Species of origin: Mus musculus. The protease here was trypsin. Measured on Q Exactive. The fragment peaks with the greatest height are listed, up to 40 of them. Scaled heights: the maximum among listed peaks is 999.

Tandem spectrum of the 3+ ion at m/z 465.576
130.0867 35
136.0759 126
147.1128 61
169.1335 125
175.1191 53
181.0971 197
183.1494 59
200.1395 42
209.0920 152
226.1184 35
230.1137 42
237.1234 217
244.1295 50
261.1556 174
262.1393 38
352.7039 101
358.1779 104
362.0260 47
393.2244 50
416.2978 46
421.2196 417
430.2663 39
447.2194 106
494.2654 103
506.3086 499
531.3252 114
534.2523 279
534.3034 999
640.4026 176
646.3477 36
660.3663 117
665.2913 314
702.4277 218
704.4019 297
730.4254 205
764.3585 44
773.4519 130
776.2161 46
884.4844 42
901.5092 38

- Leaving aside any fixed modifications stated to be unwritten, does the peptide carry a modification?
  No.

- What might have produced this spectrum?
  RTYIPVMSGENK (99%)

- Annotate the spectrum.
  534.3034 (b4), 506.3086 (a4), 421.2196 (b3), 665.2913 (y6), 534.2523 (y5), 702.4277 (a6), 730.4254 (b6), 261.1556 (y2), 136.0759 (Y immonium), 447.2194 (y4), 147.1128 (y1), 244.1295 (y2-NH3), 393.2244 (a3), 764.3585 (y7), 130.0867 (y1-NH3)